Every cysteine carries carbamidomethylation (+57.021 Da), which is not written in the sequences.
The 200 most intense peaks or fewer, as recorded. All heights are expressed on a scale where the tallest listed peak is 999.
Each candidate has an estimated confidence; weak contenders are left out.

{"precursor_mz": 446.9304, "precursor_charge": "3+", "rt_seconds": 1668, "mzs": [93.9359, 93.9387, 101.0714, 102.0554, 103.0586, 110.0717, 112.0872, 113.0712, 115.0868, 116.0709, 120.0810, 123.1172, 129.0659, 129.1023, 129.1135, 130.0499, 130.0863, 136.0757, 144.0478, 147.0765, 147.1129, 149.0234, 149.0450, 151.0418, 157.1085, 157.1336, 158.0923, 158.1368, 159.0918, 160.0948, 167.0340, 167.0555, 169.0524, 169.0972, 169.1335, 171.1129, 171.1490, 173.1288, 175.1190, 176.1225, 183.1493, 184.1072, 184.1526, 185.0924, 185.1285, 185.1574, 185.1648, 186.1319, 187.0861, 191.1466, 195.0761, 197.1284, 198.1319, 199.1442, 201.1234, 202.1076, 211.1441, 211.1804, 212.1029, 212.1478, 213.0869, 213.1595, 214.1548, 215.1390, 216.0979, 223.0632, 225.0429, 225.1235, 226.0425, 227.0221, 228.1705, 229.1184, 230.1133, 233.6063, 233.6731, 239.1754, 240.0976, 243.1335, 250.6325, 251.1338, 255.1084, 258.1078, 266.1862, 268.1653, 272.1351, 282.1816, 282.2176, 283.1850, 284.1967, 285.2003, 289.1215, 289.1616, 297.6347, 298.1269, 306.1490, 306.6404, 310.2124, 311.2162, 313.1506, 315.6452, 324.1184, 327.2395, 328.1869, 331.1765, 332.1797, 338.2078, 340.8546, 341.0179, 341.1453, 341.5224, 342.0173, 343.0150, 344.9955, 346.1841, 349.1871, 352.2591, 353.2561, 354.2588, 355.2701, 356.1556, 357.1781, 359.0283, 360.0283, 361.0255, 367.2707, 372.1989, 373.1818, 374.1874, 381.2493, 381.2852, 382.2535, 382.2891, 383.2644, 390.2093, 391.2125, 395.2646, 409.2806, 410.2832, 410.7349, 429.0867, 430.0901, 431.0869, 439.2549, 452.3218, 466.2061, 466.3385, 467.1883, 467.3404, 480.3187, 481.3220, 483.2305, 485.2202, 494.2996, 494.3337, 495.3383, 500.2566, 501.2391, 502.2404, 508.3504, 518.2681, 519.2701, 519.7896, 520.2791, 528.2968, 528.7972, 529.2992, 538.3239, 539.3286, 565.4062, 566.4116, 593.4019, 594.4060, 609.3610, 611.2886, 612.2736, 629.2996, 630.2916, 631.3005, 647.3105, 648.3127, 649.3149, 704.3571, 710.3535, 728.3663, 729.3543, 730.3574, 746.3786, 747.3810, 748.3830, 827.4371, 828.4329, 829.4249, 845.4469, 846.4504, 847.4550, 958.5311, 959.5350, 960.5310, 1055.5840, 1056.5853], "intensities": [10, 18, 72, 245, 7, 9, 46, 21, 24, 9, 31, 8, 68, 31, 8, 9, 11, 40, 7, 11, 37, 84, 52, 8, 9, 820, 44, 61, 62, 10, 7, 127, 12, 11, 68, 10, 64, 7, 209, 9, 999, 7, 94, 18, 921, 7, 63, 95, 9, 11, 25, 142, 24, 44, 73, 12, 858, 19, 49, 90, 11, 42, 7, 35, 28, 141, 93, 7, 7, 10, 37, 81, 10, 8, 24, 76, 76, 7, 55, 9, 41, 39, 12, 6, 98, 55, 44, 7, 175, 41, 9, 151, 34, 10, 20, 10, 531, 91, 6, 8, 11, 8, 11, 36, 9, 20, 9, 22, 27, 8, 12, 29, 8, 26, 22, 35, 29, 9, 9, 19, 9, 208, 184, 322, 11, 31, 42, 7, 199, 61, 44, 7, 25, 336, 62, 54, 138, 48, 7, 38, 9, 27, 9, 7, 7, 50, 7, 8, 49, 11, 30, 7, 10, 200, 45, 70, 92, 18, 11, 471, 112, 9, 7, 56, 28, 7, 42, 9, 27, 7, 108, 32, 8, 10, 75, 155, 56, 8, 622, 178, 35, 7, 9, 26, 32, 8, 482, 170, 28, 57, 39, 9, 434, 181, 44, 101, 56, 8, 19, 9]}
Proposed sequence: ALVPIVVEQTNR (confidence 99%)
Modified residues: none | Theoretical neutral mass: 1337.7667 Da | Backbone bonds with an ion: 10 of 11 | Protein match: ATP-dependent Clp protease proteolytic subunit (clpP, A0A1H2VA08) | Organism: Tepidimicrobium xylanilyticum | Precursor neutral mass: 1337.769 Da | Stretches of unproven order: A1-L2
Fragment annotation:
y1 175.1190
y2 289.1616
y3 390.2093
y4 518.2681
y5 647.3105
y6 746.3786
y7 845.4469
y8 958.5311
y9 1055.5840
y9 2+ 528.2968
b2 185.1285
b3 284.1967
b4 381.2493
b5 494.3337
b6 593.4019
y1-H2O 157.1085
y1-NH3 158.0923
y2-NH3 272.1351
y3-H2O 372.1989
y3-NH3 373.1818
y4-H2O 500.2566
y4-NH3 501.2391
y4-H2O 2+ 250.6325
y5-H2O 629.2996
y5-NH3 2+ 315.6452
y6-H2O 728.3663
y6-NH3 729.3543
y7-H2O 827.4371
b3-H2O 266.1862
a2 157.1336
a4 353.2561
a5 466.3385
a6 565.4062
internal VP-CO 169.1335
internal VV-CO 171.1490
internal PI-CO 183.1493
internal LV-CO 185.1648
internal VP 197.1284
internal VV 199.1442
internal VE-CO 201.1234
internal PI 211.1441
internal QT-H2O 212.1029
internal LV 213.1595
internal TN 216.0979
internal VE 229.1184
internal QT 230.1133
internal EQ-H2O 240.0976
internal EQ 258.1078
internal LVP 310.2124
internal VVE 328.1869
internal VEQ 357.1781
internal VPIV 409.2806
internal PIVVE 538.3239
immonium Q 101.0714
immonium E 102.0554
immonium R-NH3 112.0872
immonium R 129.1135
immonium E M+1 103.0586
a2 M+1 158.1368
y1 M+1 176.1225
internal PI-CO M+1 184.1526
internal PI-CO M+2 185.1574
b2 M+1 186.1319
internal VP M+1 198.1319
internal PI M+1 212.1478
y4-H2O 2+ M+1 251.1338
b3 M+1 285.2003
internal LVP M+1 311.2162
a4 M+1 354.2588
y3-NH3 M+1 374.1874
b4 M+1 382.2535
y3 M+1 391.2125
internal VPIV M+1 410.2832
a5 M+1 467.3404
b5 M+1 495.3383
y4-NH3 M+1 502.2404
y4 M+1 519.2701
y9 2+ M+1 528.7972
y9 2+ M+2 529.2992
internal PIVVE M+1 539.3286
a6 M+1 566.4116
b6 M+1 594.4060
y5 M+1 648.3127
y5 M+2 649.3149
y6-NH3 M+1 730.3574
y6 M+1 747.3810
y6 M+2 748.3830
y7-H2O M+1 828.4329
y7 M+1 846.4504
y7 M+2 847.4550
y8 M+1 959.5350
y8 M+2 960.5310
y9 M+1 1056.5853

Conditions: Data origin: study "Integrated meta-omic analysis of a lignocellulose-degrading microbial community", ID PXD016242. Sample conditions: organism: SEM1b microbial consortium (Ruminiclostridium thermocellum, Coprothermobacter proteolyticus, Methanothermobacter thermautotrophicus and others); material: cells from culture; medium: spruce cellulose medium; time: 13 h. Proteolytic enzyme: trypsin. Instrument: Q Exactive; fragmentation: HCD.